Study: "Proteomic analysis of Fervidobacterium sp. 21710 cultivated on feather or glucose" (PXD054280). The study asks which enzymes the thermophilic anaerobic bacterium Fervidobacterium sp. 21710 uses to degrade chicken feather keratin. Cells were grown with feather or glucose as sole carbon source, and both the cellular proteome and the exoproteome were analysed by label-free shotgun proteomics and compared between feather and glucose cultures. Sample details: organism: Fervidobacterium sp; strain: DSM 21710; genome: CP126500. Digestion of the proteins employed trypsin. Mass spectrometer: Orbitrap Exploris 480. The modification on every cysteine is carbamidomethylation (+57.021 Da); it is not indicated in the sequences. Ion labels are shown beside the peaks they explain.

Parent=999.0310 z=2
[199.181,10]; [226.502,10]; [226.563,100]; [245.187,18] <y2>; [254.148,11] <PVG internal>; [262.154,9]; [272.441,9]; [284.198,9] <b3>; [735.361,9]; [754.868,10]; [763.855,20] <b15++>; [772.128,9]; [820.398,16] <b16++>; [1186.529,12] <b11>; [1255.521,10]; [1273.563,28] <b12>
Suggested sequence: LGLHEGAGQYCSPVGLIIL - high
Mods: only the fixed ones | Molecular formula: C90H145N23O26S | Calculated monoisotopic mass: 1996.0452 Da | Precursor neutral mass: 1996.047 Da | Specificity: one end was not made by the enzyme